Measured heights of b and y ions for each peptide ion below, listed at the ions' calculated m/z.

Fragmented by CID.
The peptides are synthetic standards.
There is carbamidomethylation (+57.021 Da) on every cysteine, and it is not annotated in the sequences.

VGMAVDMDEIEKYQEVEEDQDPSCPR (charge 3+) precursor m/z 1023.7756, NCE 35
616.287; 1000 "y5"
1227.520; 890 "b21^2+"
1170.006; 350 "b20^2+"
731.314; 330 "y6"
1232.485; 290 "y10"
974.400; 280 "y8"
1391.595; 280 "y23^2+"
1306.542; 240 "y21^2+"
869.887; 230 "b15^2+"
919.421; 230 "b16^2+"
1103.442; 230 "y9"
859.373; 170 "y7"
1319.562; 170 "b23^2+"
1048.464; 140 "b18^2+"
940.410; 120 "y15^2+"
1061.464; 120 "b10"
1105.977; 120 "b19^2+"
983.942; 100 "b17^2+"
805.365; 90 "b14^2+"
1190.507; 90 "b11"
1183.508; 80 "y19^2+"
1356.076; 80 "y22^2+"
432.202; 70 "y3"
1481.665; 70 "b13"
1837.835; 70 "b16"
1318.602; 60 "b12"
1331.553; 60 "y11"
1609.724; 60 "b14"
794.831; 50 "y13^2+"
819.338; 50 "b8"
1249.028; 50 "y20^2+"
1399.578; 50 "b24^2+"
1460.596; 50 "y12"
458.243; 40 "b5"
519.234; 40 "y4"
948.380; 40 "b9"
1738.766; 40 "b15"
359.175; 30 "b4"
573.270; 30 "b6"
666.280; 30 "y11^2+"
704.311; 30 "b7"
730.802; 30 "y12^2+"
741.336; 30 "b13^2+"
487.703; 20 "y8^2+"
876.362; 20 "y14^2+"
1125.995; 20 "y18^2+"
1966.877; 20 "b17"
430.190; 10 "y7^2+"
659.805; 10 "b12^2+"
1448.104; 10 "b25^2+"

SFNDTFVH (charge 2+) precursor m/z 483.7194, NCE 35
732.331; 1000 "y6"
235.108; 240 "b2"
618.288; 160 "y5"
503.261; 90 "y4"
402.214; 80 "y3"
464.178; 70 "b4"
366.669; 60 "y6^2+"
440.203; 50 "y7^2+"
565.225; 30 "b5"
156.077; 20 "y1"
255.145; 20 "y2"
349.151; 20 "b3"
811.362; 20 "b7"

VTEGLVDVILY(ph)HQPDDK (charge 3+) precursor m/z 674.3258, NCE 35
910.927; 1000 "y15^2+"
846.406; 430 "y14^2+"
961.451; 290 "y16^2+"
761.353; 210 "y12^2+"
711.819; 130 "y11^2+"
654.305; 90 "y10^2+"
817.895; 90 "y13^2+"
880.419; 60 "b15^2+"
604.771; 50 "y9^2+"
599.340; 40 "b6"
774.379; 40 "b13^2+"
982.367; 40 "y7"
201.123; 30 "b2"
262.140; 30 "y2"
500.271; 30 "b5"
548.229; 30 "y8^2+"
937.932; 30 "b16^2+"
474.219; 20 "y4"
822.905; 20 "b14^2+"
387.187; 10 "b4"
710.350; 10 "b12^2+"
714.367; 10 "b7"
926.519; 10 "b9"
1095.451; 10 "y8"

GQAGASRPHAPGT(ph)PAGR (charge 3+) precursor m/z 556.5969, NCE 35
741.852; 1000 "y15^2+"
400.230; 850 "y4"
706.333; 600 "y14^2+"
467.236; 530 "b10^2+"
544.273; 370 "b12^2+"
642.304; 350 "y12^2+"
735.319; 320 "y7"
368.163; 230 "y7^2+"
186.087; 180 "b2"
257.124; 140 "b3"
520.737; 130 "y10^2+"
677.822; 130 "y13^2+"
403.681; 110 "y8^2+"
431.718; 110 "b9^2+"
628.316; 100 "b7"
933.465; 100 "b10"
634.780; 90 "b13^2+"
319.637; 60 "y6^2+"
472.215; 60 "b6"
515.763; 40 "b11^2+"
638.266; 40 "y6"
718.825; 40 "b15^2+"
725.369; 40 "b8"
806.356; 40 "y8"
862.428; 40 "b9"
175.119; 30 "y1"
232.140; 30 "y2"
385.183; 30 "b5"
598.788; 30 "y11^2+"
303.178; 20 "y3"
683.307; 20 "b14^2+"
747.336; 20 "b16^2+"
943.415; 20 "y9"
1040.467; 20 "y10"
363.188; 10 "b8^2+"

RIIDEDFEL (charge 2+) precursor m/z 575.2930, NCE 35
509.746; 1000 "b8^2+"
1018.484; 410 "b8"
889.441; 340 "b7"
742.373; 170 "b6"
445.224; 120 "b7^2+"
383.277; 80 "b3"
627.346; 80 "b5"
261.145; 60 "y2"
408.213; 30 "y3"
498.303; 30 "b4"
523.240; 30 "y4"
767.309; 30 "y6"

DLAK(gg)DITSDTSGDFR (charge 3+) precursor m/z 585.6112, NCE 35
763.858; 1000 "y13^2+"
494.236; 360 "y4"
322.187; 340 "y2"
229.118; 230 "b2"
728.339; 200 "y12^2+"
542.293; 160 "b4"
631.299; 120 "b11^2+"
682.315; 110 "y6"
493.215; 100 "y9^2+"
770.404; 90 "b6"
871.452; 90 "b7"
300.155; 80 "b3"
537.259; 80 "b9^2+"
436.230; 60 "b7^2+"
442.691; 60 "y8^2+"
717.323; 60 "b13^2+"
797.342; 60 "y7"
884.374; 60 "y8"
479.746; 50 "b8^2+"
437.214; 40 "y3"
607.270; 40 "y11^2+"
341.661; 30 "y6^2+"
549.757; 30 "y10^2+"
657.320; 30 "b5"
291.138; 20 "y5^2+"
581.268; 20 "y5"
659.810; 20 "b12^2+"
958.484; 20 "b8"
1073.511; 20 "b9"
385.706; 10 "b6^2+"
399.175; 10 "y7^2+"
985.422; 10 "y9"

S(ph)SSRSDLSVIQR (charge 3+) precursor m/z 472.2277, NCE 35
416.262; 1000 "y3"
450.677; 270 "b8^2+"
515.330; 270 "y4"
415.740; 260 "y7^2+"
602.362; 250 "y5"
358.227; 200 "y6^2+"
407.161; 190 "b7^2+"
258.169; 160 "y4^2+"
303.178; 160 "y2"
500.211; 140 "b9^2+"
301.685; 130 "y5^2+"
175.119; 120 "y1"
255.038; 120 "b2"
585.203; 80 "b5"
700.230; 80 "b6"
208.634; 70 "y3^2+"
556.753; 70 "b10^2+"
813.314; 70 "b7"
350.619; 50 "b6^2+"
620.782; 50 "b11^2+"
715.446; 50 "y6"
459.256; 40 "y8^2+"
498.171; 40 "b4"
342.070; 30 "b3"
537.307; 30 "y9^2+"
624.339; 30 "y11^2+"
900.346; 30 "b8"
293.105; 20 "b5^2+"
830.473; 20 "y7"
249.589; 10 "b4^2+"
999.414; 10 "b9"

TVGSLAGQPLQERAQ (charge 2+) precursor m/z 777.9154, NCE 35
841.453; 1000 "y7"
1026.533; 450 "y9"
677.857; 350 "y13^2+"
704.881; 240 "b14^2+"
1097.570; 220 "y10"
714.378; 200 "b8"
503.257; 120 "y4"
631.316; 100 "y5"
969.511; 90 "y8"
669.362; 80 "b13^2+"
1052.573; 70 "b11"
374.215; 50 "y3"
924.515; 50 "b10"
1181.616; 50 "b12"
605.831; 40 "y11^2+"
649.347; 40 "y12^2+"
744.400; 40 "y6"
1408.754; 40 "b14"
458.261; 30 "b5"
513.770; 30 "y9^2+"
529.298; 30 "b6"
586.320; 30 "b7"
727.392; 30 "y14^2+"
1210.654; 30 "y11"
1337.717; 30 "b13"
1354.707; 30 "y13"
258.145; 10 "b3"
811.431; 10 "b9"

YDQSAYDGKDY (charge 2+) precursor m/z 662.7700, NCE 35
760.315; 1000 "y6"
597.251; 640 "y5"
572.233; 570 "b10^2+"
918.384; 550 "y8"
482.225; 460 "y4"
565.225; 400 "b5"
1143.459; 360 "b10"
831.352; 350 "y7"
1028.432; 330 "b9"
843.316; 270 "b7"
523.725; 250 "y9^2+"
279.098; 220 "b2"
728.289; 210 "b6"
297.108; 200 "y2"
514.720; 190 "b9^2+"
1046.443; 190 "y9"
407.156; 170 "b3"
494.188; 130 "b4"
425.203; 80 "y3"
1161.469; 60 "y10"
900.337; 50 "b8"
581.238; 30 "y10^2+"
416.180; 20 "y7^2+"
459.696; 10 "y8^2+"

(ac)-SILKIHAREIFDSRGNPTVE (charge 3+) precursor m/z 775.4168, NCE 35
920.969; 1000 "y16^2+"
733.412; 733 "b12^2+"
940.510; 663 "b16^2+"
985.016; 628 "y17^2+"
864.427; 593 "y15^2+"
1039.561; 477 "b18^2+"
859.427; 465 "y8"
1089.095; 442 "b19^2+"
734.456; 209 "b6"
1041.558; 209 "y18^2+"
602.364; 186 "b10^2+"
682.328; 128 "y12^2+"
760.379; 116 "y13^2+"
675.898; 105 "b11^2+"
445.229; 93 "y4"
597.397; 93 "b5"
795.897; 93 "y14^2+"
854.978; 93 "b14^2+"
1121.522; 93 "y10"
356.218; 81 "b3"
974.454; 70 "y9"
617.807; 58 "y11^2+"
1465.816; 58 "b12"
247.129; 47 "y2"
481.301; 47 "b8^2+"
545.822; 47 "b9^2+"
243.134; 35 "b2"
484.313; 35 "b4"
1090.637; 35 "b9"
616.294; 23 "y6"
805.493; 23 "b7"
883.489; 23 "b15^2+"
1234.606; 12 "y11"
1363.649; 12 "y12"